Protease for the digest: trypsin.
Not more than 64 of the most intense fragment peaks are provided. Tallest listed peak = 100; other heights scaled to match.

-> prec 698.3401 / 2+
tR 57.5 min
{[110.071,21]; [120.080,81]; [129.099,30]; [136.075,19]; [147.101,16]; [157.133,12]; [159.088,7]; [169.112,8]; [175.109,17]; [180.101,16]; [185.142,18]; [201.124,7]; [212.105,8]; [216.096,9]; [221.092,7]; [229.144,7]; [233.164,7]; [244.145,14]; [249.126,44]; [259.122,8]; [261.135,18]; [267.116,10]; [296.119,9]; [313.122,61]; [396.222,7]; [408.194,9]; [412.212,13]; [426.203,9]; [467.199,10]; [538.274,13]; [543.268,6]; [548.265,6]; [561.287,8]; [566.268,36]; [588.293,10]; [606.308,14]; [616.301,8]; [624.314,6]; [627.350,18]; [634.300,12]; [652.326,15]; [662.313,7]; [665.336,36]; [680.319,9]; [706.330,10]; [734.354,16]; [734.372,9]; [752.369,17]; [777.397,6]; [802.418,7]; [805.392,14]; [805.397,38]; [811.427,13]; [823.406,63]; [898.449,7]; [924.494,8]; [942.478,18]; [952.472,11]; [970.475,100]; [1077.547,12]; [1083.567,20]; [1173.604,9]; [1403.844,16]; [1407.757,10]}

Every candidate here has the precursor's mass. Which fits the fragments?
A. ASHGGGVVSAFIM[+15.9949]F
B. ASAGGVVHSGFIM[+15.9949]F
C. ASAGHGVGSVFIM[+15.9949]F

A, sequence ASHGGGVVSAFIM[+15.9949]F.

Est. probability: 99%
Fragment ions: 970.475 b11 | 120.080 Imm-F | 823.406 b10 | 313.122 y2 | 805.397 b10-H2O | 566.268 b7 | 665.336 b8 | 110.071 Imm-H | 1083.567 b12 | 942.478 a11 | 752.369 b9 | 734.354 b9-H2O | 538.274 a7 | 952.472 b11-H2O | 467.199 b6 | 1173.604 y12-CH4SO | 426.203 y3 | 408.194 y3-H2O